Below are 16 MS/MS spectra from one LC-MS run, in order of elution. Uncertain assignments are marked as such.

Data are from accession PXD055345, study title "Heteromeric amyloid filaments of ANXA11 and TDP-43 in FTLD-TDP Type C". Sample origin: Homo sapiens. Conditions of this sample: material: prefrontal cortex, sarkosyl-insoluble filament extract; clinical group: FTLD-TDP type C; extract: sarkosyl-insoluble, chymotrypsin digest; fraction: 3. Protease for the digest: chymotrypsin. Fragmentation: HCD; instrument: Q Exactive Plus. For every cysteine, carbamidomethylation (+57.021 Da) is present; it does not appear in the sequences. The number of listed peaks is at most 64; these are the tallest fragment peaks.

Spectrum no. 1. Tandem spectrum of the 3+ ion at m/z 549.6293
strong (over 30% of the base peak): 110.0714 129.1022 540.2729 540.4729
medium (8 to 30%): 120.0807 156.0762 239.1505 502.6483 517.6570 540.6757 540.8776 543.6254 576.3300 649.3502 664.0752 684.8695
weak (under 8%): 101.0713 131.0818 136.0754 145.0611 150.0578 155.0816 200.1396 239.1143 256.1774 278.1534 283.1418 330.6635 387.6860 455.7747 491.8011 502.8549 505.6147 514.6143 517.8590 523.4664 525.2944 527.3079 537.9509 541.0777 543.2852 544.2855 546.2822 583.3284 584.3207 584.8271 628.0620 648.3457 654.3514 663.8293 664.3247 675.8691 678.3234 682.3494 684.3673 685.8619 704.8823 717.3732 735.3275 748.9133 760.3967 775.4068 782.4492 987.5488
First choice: HTINGHNAEVRKALS (very low, 30%) / anything else (medium, 70%)
Peak identities:
H immonium	110.0714
b_2+	239.1143
b_6++	330.6635
b_7++	387.6860
prec-H2O+++	543.6254
y_12++	648.3457
y_13++	704.8823
y_9+	987.5488

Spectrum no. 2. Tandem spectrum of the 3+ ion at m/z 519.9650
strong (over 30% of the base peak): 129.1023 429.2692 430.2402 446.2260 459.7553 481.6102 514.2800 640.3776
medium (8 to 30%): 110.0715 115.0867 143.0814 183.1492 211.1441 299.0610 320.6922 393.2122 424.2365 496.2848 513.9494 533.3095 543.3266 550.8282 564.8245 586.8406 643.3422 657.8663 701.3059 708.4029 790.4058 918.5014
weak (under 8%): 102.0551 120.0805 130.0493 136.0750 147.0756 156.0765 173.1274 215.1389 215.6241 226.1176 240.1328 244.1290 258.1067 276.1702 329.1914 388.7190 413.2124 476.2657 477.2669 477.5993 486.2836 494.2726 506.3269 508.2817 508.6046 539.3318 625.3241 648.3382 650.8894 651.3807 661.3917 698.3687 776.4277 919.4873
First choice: AADKKEFKPLPGRT (high, 99%)
PTMs: none | Mass error: +3.7 ppm | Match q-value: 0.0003 | Protein: Cytoskeleton-associated protein 5 (CKAP5, Q14008) | Peptide ends: one end was not made by the enzyme | Stretches of unproven order: K5-E6, P11-T14
Peak identities:
y_1-H2O+	102.0551
a_2+	115.0867
F immonium	120.0805
b_2+	143.0814
internal-PL-CO	183.1492
internal-PL	211.1441
y_4++	215.6241
internal-DK	244.1290
b_3+	258.1067
internal-FK	276.1702
y_6++	320.6922
y_4-NH3+	413.2124
y_4+	430.2402
b_8++	459.7553
b_5-H2O+	496.2848
b_9++	508.2817
internal-KKEF	533.3095
y_5+	543.3266
b_10++	564.8245
y_10++	586.8406
b_6-H2O+	625.3241
y_6+	640.3776
b_6+	643.3422
y_11++	650.8894
y_12++	708.4029
b_7+	790.4058
b_8+	918.5014

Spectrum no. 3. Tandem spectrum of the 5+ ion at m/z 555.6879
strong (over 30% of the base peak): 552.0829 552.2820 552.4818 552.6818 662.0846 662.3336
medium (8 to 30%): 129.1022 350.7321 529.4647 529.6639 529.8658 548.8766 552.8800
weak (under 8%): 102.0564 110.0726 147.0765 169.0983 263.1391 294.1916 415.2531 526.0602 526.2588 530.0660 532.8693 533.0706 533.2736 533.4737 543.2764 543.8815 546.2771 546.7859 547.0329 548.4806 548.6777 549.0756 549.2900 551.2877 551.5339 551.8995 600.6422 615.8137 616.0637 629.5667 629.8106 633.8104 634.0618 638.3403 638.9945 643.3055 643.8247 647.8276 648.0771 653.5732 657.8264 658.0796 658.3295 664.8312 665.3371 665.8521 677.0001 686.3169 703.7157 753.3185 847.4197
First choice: KGQFERDLQARDEQNEEKRRQL via the M+1 peak (low, 60%) / anything else (low, 40%)
Peak identities:
E immonium	102.0564
b_2-NH3+	169.0983
y_5++	350.7321
y_6++	415.2531
y_21^5	529.8658
y_21^5 isotope	530.0660
b_9-NH3++	543.2764
prec-NH3^5	552.0829
prec-NH3^5 isotope	552.2820
prec-NH3^5 2nd isotope	552.4818
prec-NH3^5 3rd isotope	552.6818
y_14+++	600.6422
y_15+++	638.3403
y_10++	665.3371

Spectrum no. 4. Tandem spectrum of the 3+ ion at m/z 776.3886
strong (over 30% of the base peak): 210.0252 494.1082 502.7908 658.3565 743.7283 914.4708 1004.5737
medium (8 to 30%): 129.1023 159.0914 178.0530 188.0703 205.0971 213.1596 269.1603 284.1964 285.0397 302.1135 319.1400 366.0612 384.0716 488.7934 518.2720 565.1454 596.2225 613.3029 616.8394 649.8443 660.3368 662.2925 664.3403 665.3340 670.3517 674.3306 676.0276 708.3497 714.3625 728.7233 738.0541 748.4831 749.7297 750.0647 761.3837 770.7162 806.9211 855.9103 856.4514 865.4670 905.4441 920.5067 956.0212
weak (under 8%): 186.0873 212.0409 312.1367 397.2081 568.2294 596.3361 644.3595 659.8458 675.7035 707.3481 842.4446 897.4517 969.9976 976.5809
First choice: GAIVRQKNHPMT[Phospho]PEAVKANW (fairly high, 90%)
PTMs: phosphorylation on T12 | Mass error: +1.5 ppm | Protein: Peroxisomal multifunctional enzyme type 2 (HSD17B4, P51659) | Stretches of unproven order: G1-H9, P10-M11, P13-A15, K17-A18
Peak identities:
W immonium	159.0914
internal-AN	186.0873
y_1+	205.0971
internal-IV	213.1596
internal-AIV	284.1964
y_2-NH3+	302.1135
y_2+	319.1400
internal-PEAV	397.2081
b_9++	502.7908
y_4+	518.2720
internal-PEAVKA	596.3361
y_11-H3PO4++	613.3029
b_11++	616.8394
b_12-H3PO4++	658.3565
y_11++	662.2925
b_12++	707.3481
prec-H3PO4+++	743.7283
prec-NH3+++	770.7162
b_15-H3PO4++	806.9211
b_15++	855.9103
b_16-H3PO4++	856.4514
y_8-NH3+	897.4517
b_16++	905.4441
y_8+	914.4708
b_17-H3PO4++	920.5067
b_18-H3PO4++	956.0212
a_9+	976.5809
b_9+	1004.5737

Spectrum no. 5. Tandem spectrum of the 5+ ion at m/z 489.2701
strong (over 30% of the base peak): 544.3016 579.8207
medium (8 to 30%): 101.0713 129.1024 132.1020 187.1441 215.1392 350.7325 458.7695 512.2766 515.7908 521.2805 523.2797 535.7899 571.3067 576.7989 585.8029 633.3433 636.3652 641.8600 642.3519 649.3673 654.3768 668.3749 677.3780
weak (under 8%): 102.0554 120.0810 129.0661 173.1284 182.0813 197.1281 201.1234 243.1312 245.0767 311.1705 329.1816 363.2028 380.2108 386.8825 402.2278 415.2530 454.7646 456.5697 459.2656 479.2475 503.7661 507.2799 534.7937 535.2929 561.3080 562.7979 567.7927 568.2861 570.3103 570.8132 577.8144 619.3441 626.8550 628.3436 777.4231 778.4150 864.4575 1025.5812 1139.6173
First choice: ELKAKDLQDELAGNSEQRKRL via the M+1 peak (high, 99%)
PTMs: none | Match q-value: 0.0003 | Protein: Structural maintenance of chromosomes protein 3 (SMC3, Q9UQE7) | Stretches of unproven order: E1-L2, K3-D9, Q17-R20
Peak identities:
Q immonium	101.0713
a_1+	102.0554
internal-AG	129.0661
y_1+	132.1020
a_2+	215.1392
b_2+	243.1312
internal-DE	245.0767
y_5++	350.7325
y_9+++	363.2028
y_10+++	386.8825
y_6++	415.2530
b_8-H2O++	454.7646
y_7++	458.7695
y_8-NH3++	507.2799
b_9-H2O++	512.2766
y_8++	515.7908
b_9++	521.2805
y_9-H2O++	535.2929
y_9-NH3++	535.7899
y_9++	544.3016
y_10-H2O++	570.8132
y_10-NH3++	571.3067
b_10-H2O++	576.7989
y_10++	579.8207
b_10++	585.8029
b_11-H2O++	633.3433
y_11++	636.3652

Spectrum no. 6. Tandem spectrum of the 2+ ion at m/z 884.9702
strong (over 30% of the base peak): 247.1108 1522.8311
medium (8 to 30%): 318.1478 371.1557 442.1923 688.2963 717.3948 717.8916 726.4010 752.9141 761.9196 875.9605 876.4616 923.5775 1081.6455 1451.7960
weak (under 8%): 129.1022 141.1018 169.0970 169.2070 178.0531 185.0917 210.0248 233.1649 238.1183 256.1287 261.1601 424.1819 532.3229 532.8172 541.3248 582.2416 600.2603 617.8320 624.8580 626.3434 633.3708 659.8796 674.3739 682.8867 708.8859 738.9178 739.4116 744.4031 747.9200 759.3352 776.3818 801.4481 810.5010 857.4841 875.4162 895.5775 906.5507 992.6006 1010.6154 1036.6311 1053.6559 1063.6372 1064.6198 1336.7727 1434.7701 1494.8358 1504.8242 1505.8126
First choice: QGGAKRVIISAPSADAPM (fairly high, 90%)
PTMs: none | Mass error: -2.4 ppm | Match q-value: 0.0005 | Protein: Glyceraldehyde-3-phosphate dehydrogenase (GAPDH, P04406) | Peptide ends: one end was not made by the enzyme | Stretches of unproven order: Q1-I8, P12-S13, P17-M18
Peak identities:
internal-AP-CO	141.1018
internal-AP	169.0970
internal-PS	185.0917
internal-SAP-H2O	238.1183
y_2+	247.1108
internal-SAP	256.1287
y_3+	318.1478
internal-PSAD	371.1557
internal-PSADA	442.1923
b_11-H2O++	532.3229
b_11-NH3++	532.8172
b_11++	541.3248
b_13-NH3++	624.8580
b_13++	633.3708
b_14-H2O++	659.8796
y_7+	688.2963
b_15-H2O++	717.3948
b_15-NH3++	717.8916
b_15++	726.4010
b_16-H2O++	752.9141
y_8+	759.3352
b_16++	761.9196
b_17-H2O++	801.4481
b_8+	810.5010
prec-H2O++	875.9605
prec-NH3++	876.4616
a_9+	895.5775
b_9-NH3+	906.5507
b_9+	923.5775
b_10-H2O+	992.6006
b_10+	1010.6154
a_11+	1053.6559
b_11-H2O+	1063.6372
b_11-NH3+	1064.6198
b_11+	1081.6455
b_14+	1336.7727
b_15-NH3+	1434.7701
b_15+	1451.7960
a_16+	1494.8358
b_16-H2O+	1504.8242
b_16-NH3+	1505.8126
b_16+	1522.8311

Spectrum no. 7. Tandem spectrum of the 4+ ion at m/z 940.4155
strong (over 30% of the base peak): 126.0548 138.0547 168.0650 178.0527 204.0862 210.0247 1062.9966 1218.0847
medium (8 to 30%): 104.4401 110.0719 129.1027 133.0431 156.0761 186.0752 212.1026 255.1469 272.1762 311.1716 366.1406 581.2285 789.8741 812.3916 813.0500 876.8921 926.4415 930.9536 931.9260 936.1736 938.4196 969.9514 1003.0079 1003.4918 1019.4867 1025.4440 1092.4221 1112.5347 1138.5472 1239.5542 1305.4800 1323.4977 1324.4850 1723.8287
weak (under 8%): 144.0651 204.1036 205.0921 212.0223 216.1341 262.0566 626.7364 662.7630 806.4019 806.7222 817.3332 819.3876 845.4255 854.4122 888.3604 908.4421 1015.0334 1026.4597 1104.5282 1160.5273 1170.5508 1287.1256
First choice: EGEESRMSGECAPNVSVSVSTSHTTISGGGSRGGGGGGY via the M+1 peak (fairly high, 90%)
PTMs: only the fixed ones | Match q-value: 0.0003 | Protein: Keratin, type II cytoskeletal 1 (KRT1, P04264) | Stretches of unproven order: E1-E10, P13-N14, S20-I26, G28-Y39
Peak identities:
H immonium	110.0719
C(cam) immonium	133.0431
internal-PNV	311.1716
b_11++	626.7364
y_27+++	812.3916
b_15++	817.3332
y_20++	876.8921
b_8-H2O+	888.3604
y_21++	926.4415
y_12+	938.4196
y_22++	969.9514
y_23++	1019.4867
y_13+	1025.4440
y_24++	1062.9966
b_10+	1092.4221
y_25++	1112.5347
y_27++	1218.0847
b_12-H2O+	1305.4800
b_12+	1323.4977

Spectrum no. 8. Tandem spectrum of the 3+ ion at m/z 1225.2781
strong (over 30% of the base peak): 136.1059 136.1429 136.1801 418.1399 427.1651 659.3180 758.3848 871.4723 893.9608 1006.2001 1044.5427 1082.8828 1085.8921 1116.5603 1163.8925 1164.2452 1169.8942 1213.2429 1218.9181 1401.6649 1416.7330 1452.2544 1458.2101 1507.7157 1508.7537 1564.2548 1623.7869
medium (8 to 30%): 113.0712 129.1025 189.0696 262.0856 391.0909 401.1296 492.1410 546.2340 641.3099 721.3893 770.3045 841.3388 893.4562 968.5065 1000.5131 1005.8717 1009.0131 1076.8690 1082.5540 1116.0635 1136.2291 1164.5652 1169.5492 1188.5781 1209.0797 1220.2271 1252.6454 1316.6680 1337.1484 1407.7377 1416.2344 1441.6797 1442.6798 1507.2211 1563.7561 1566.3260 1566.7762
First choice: GMNDKIVIEKQ[Deamidated]GKGTADETSKSGKQSIAIDDCTF via the M+1 peak (medium, 70%) / GMNDKIVIEKQGKGTADETSKSGKQSIAIDDCTF via the M+2 peak (very low, 15%) / GMNDKIVIEKQGKGTADETSKSGKQ[Deamidated]SIAIDDCTF via the M+1 peak (very low, 5%)
Protein: AP-2 complex subunit mu (AP2M1, Q96CW1)
Peak identities, assuming the first:
b_2+	189.0696
internal-CT	262.0856
internal-DDC	391.0909
b_4+	418.1399
y_3+	427.1651
internal-DDCT	492.1410
b_5+	546.2340
b_6-H2O+	641.3099
b_6+	659.3180
b_7+	758.3848
y_6+	770.3045
y_7+	841.3388
b_8+	871.4723
b_17++	893.9608
b_9+	1000.5131
b_19++	1009.0131
b_21++	1116.5603
b_23++	1188.5781
prec-H2O+++	1218.9181
b_24++	1252.6454
b_25++	1316.6680
y_25++	1337.1484
y_26++	1401.6649
b_27-H2O++	1407.7377
b_27++	1416.7330
y_13+	1441.6797
y_13+ isotope	1442.6798
b_28++	1452.2544
y_27++	1458.2101
y_28++	1507.7157
y_29++	1564.2548
b_30++	1566.3260
b_31++	1623.7869

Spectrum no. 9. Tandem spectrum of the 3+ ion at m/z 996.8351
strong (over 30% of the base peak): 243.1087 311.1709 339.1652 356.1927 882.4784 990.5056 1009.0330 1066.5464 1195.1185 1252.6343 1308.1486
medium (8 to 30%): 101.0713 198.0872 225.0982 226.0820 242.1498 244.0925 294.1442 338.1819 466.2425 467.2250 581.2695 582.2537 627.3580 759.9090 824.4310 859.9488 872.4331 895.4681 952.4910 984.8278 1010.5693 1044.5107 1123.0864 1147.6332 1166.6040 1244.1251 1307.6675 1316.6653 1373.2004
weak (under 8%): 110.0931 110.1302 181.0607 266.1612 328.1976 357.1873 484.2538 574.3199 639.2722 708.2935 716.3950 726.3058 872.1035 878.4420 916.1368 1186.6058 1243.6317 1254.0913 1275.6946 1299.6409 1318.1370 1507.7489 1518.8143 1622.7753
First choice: QNIQDGSLDLNAAESGVQHKPSAPQGGRL via the M+1 peak (high, 99%)
PTMs: none | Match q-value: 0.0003 | Protein: Ras-related protein Rab-14 (RAB14, P61106) | Stretches of unproven order: Q1-N2, G16-V17, P21-A23, P24-L29
Peak identities:
a_1+	101.0713
b_2-H2O+	225.0982
b_2-NH3+	226.0820
internal-IQ	242.1498
b_2+	243.1087
internal-QD	244.0925
internal-HK	266.1612
a_3+	328.1976
b_3-H2O+	338.1819
b_3-NH3+	339.1652
b_3+	356.1927
b_4-H2O+	466.2425
b_4-NH3+	467.2250
b_4+	484.2538
y_11++	574.3199
b_5-H2O+	581.2695
b_5-NH3+	582.2537
y_6+	627.3580
b_6-NH3+	639.2722
y_14++	716.3950
b_7-NH3+	726.3058
y_15++	759.9090
y_16++	824.4310
y_17++	859.9488
y_9+	882.4784
y_18++	895.4681
y_19++	952.4910
prec-H2O+++	990.5056
y_20++	1009.0330
y_10+	1010.5693
b_20-H2O++	1044.5107
y_21++	1066.5464
y_22++	1123.0864
y_11+	1147.6332
y_23++	1166.6040
y_24-NH3++	1186.6058
y_24++	1195.1185
y_25-H2O++	1243.6317
y_25-NH3++	1244.1251
y_25++	1252.6343
y_12+	1275.6946
y_26-NH3++	1308.1486
y_26++	1316.6653
y_27++	1373.2004
y_15+	1518.8143

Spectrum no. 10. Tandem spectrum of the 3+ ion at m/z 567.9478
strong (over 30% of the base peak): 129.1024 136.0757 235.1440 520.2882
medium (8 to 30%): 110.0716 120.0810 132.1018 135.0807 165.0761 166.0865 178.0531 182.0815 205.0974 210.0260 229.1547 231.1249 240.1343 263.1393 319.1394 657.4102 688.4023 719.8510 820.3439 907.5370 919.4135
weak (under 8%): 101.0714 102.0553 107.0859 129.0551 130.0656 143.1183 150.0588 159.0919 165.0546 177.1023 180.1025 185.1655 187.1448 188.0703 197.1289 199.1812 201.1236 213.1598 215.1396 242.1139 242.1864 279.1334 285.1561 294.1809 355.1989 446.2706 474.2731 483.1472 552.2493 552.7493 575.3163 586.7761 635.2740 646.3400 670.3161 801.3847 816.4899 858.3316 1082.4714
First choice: VYVANFDEKDPRTF via the M+1 peak (fairly high, 90%)
PTMs: none | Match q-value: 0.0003 | Protein: Rab GDP dissociation inhibitor beta (GDI2, P50395) | Stretches of unproven order: A4-D10, P11-T13
Peak identities:
E immonium	102.0553
F immonium	120.0810
Y immonium	136.0757
y_1+	166.0865
a_2+	235.1440
b_2+	263.1393
internal-VAN	285.1561
y_4+	520.2882
y_11++	670.3161
y_12++	719.8510
y_13++	801.3847

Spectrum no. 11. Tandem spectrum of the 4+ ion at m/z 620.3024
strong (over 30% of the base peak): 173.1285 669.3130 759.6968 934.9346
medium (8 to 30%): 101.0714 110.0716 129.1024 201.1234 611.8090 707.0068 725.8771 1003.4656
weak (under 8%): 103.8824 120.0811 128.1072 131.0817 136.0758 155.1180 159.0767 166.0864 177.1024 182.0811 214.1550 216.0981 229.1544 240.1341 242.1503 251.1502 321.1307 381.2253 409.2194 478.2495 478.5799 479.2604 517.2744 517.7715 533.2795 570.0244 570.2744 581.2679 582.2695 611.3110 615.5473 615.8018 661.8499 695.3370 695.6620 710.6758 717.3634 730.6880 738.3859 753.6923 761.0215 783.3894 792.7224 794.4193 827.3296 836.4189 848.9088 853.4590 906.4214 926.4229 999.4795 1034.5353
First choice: TVSALHGDMDQKERDVIMREF via the M+1 peak (high, 99%)
PTMs: none | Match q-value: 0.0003 | Protein: Eukaryotic initiation factor 4A-II (EIF4A2, Q14240) | Stretches of unproven order: K12-E13, R14-D15, V16-I17, M18-E20
Peak identities:
Q immonium	101.0714
H immonium	110.0716
F immonium	120.0811
internal-SA-CO	131.0817
internal-SA	159.0767
y_1+	166.0864
a_2+	173.1285
b_2+	201.1234
internal-LH	251.1502
internal-SALH	409.2194
y_8++	533.2795
y_19++++	570.0244
y_19++++ isotope	570.2744
y_4+	582.2695
prec-H2O++++	615.5473
prec-NH3++++	615.8018
y_10++	661.8499
y_16+++	669.3130
y_17+++	707.0068
y_11-NH3++	717.3634
y_11++	725.8771
y_18+++	730.6880
y_19+++	759.6968
y_12++	783.3894
y_20+++	792.7224
y_6+	794.4193
y_13++	848.9088
y_14++	906.4214
y_15-NH3++	926.4229
y_15++	934.9346
y_16++	1003.4656

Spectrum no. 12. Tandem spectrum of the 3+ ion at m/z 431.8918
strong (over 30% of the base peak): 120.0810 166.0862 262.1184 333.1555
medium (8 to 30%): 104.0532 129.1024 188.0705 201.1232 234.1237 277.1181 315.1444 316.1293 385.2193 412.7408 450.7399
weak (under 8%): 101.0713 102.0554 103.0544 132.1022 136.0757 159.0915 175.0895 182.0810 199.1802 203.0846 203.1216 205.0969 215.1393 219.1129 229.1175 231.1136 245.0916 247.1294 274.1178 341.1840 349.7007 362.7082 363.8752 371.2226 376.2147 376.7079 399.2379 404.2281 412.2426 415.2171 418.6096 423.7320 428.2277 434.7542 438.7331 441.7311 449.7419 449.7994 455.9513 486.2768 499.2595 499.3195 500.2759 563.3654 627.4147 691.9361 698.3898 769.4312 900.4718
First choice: KRN[Deamidated]GIQAMVEF (fairly high, 85%) / KRNGIQ[Deamidated]AMVEF (very low, 5%)
PTMs: deamidation on N3 | Mass error: -0.9 ppm | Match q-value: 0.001 | Protein: Heterogeneous nuclear ribonucleoprotein L-like (HNRNPLL, Q8WVV9) | Stretches of unproven order: K1-Q6
Peak identities, assuming the first:
Q immonium	101.0713
E immonium	102.0554
M immonium	104.0532
F immonium	120.0810
y_1+	166.0862
y_2-H2O+	277.1181
b_6-NH3++	341.1840
b_6++	349.7007
b_7-H2O++	376.2147
b_7-NH3++	376.7079
b_7++	385.2193
b_8-H2O++	441.7311
b_8++	450.7399
b_9++	500.2759
b_6+	698.3898
b_7+	769.4312
b_8+	900.4718

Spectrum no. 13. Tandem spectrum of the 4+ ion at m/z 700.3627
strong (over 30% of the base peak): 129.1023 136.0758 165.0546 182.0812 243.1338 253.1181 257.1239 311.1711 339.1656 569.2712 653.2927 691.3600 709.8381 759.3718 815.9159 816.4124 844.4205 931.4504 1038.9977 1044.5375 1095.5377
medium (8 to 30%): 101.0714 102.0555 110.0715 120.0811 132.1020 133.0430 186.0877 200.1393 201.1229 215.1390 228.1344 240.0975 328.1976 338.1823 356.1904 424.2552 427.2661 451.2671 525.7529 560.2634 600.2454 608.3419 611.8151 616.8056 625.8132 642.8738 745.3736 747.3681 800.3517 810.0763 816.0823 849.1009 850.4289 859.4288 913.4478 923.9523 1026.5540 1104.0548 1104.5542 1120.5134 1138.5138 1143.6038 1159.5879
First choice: RVEYQEDRNDLVISETELKQVAY via the M+1 peak (fairly high, 90%)
PTMs: none | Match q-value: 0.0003 | Protein: Adenylyl cyclase-associated protein 2 (CAP2, P40123) | Stretches of unproven order: R1-D10, T16-E17
Peak identities:
Q immonium	101.0714
E immonium	102.0555
b_2-NH3++	120.0811
Y immonium	136.0758
y_1+	182.0812
y_2+	253.1181
internal-KQVA	427.2661
y_5+	608.3419
b_10++	653.2927
b_11++	709.8381
b_12++	759.3718
b_13++	815.9159
b_20+++	816.0823
b_20+++ isotope	816.4124
b_21+++	849.1009
b_14-H2O++	850.4289
b_14++	859.4288
b_15++	923.9523
b_17++	1038.9977
b_18++	1095.5377
b_19++	1159.5879

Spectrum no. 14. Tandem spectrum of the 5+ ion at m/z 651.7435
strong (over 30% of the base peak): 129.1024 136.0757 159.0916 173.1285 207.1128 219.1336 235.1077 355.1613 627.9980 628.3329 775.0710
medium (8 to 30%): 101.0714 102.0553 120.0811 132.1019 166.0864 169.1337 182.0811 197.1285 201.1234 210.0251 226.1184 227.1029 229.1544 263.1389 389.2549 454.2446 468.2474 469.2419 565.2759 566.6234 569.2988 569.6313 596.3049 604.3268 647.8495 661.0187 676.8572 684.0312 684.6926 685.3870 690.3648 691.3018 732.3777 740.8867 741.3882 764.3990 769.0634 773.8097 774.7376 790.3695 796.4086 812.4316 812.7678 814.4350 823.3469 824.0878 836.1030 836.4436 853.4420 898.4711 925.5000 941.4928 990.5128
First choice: AYEPVWAIGTGKTATPQQAQEVHEKLRGW via the M+3 peak (fairly high, 90%)
PTMs: none | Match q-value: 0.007 | Protein: Triosephosphate isomerase (TPI1, P60174) | Stretches of unproven order: A1-Y2, E3-W6, G9-T15, P16-Q17, A19-V22, H23-W29
Peak identities:
Q immonium	101.0714
E immonium	102.0553
Y immonium	136.0757
W immonium	159.0916
a_2+	207.1128
b_2+	235.1077
y_7-H2O++	454.2446
y_14+++	569.2988
y_14+++ isotope	569.6313
b_12-H2O++	628.3329
y_11++	676.8572
y_12-NH3++	732.3777
y_12++	740.8867
y_12++ isotope	741.3882
y_21+++	774.7376
y_21+++ isotope	775.0710
y_13-NH3++	796.4086
y_22+++	812.4316
y_22+++ isotope	812.7678
y_23+++	836.1030
y_23+++ isotope	836.4436
y_14++	853.4420
y_7+	925.5000

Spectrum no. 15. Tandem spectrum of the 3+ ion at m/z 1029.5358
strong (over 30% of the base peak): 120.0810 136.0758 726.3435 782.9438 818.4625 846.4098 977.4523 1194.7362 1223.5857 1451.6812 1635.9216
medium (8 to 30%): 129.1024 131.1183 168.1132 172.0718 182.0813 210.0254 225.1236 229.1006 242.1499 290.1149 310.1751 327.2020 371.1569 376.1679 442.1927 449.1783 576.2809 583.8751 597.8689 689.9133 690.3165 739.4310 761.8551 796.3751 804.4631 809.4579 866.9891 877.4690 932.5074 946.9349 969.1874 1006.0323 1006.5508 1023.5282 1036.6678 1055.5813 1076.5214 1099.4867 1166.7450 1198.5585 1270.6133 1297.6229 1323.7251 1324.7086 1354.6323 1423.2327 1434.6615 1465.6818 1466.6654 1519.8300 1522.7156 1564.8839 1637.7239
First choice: LQGGAKRVIISAPSADAPMFVMGVNHEKY (high, 99%)
PTMs: none | Mass error: +0.5 ppm | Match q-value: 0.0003 | Protein: Glyceraldehyde-3-phosphate dehydrogenase (GAPDH, P04406) | Peptide ends: one end was not made by the enzyme | Stretches of unproven order: L1-Q2, G3-I10, S11-A12, P13-S14, G23-V24
Peak identities:
F immonium	120.0810
Y immonium	136.0758
y_1+	182.0813
b_2-NH3+	225.1236
internal-PM	229.1006
b_2+	242.1499
y_2+	310.1751
internal-PSAD	371.1569
internal-PMF	376.1679
internal-PSADA	442.1927
y_4+	576.2809
b_12++	597.8689
b_14++	689.9133
y_5+	690.3165
y_12++	726.3435
y_13++	761.8551
b_16++	782.9438
b_17-H2O++	809.4579
b_17++	818.4625
y_7+	846.4098
b_18++	866.9891
b_19++	932.5074
y_17++	946.9349
y_8+	977.4523
b_20++	1006.0323
prec-H2O+++	1023.5282
b_10+	1036.6678
b_21++	1055.5813
y_9+	1076.5214
b_12+	1194.7362
y_10+	1223.5857
b_26++	1324.7086
y_11+	1354.6323
y_27++	1423.2327
y_12-NH3+	1434.6615
y_12+	1451.6812
y_13+	1522.7156
b_16+	1564.8839
b_17+	1635.9216
y_14+	1637.7239

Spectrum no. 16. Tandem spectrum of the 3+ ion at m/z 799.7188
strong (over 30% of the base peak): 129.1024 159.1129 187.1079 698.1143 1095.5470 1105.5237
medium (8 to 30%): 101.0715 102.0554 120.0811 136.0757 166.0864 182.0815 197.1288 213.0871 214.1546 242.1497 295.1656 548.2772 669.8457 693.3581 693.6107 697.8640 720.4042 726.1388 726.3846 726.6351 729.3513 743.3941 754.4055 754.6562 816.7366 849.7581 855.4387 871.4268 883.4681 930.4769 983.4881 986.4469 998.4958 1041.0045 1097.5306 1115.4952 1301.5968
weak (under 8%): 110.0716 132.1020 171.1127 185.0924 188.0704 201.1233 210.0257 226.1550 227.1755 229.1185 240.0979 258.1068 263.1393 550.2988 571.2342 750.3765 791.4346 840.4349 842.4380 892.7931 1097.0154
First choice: SVEDAARLSQEDPDYGIRDLF via the M+1 peak (high, 99%)
PTMs: none | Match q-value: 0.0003 | Protein: Catalase (CAT, P04040) | Stretches of unproven order: S1-V2, A5-R7, S9-D12, G16-I17, R18-L20
Peak identities:
Q immonium	101.0715
E immonium	102.0554
F immonium	120.0811
Y immonium	136.0757
a_2+	159.1129
y_1+	166.0864
internal-GI	171.1127
internal-DP-CO	185.0924
b_2+	187.1079
internal-LS	201.1233
internal-DP	213.0871
internal-VE	229.1185
internal-QE-H2O	240.0979
internal-QE	258.1068
y_9++	548.2772
y_4+	550.2988
y_6+	720.4042
b_7+	729.3513
b_8+	842.4380
y_7+	883.4681
y_17++	983.4881
y_8+	998.4958
y_18++	1041.0045
y_9+	1095.5470
y_19-NH3++	1097.0154
y_19++	1105.5237
b_12+	1301.5968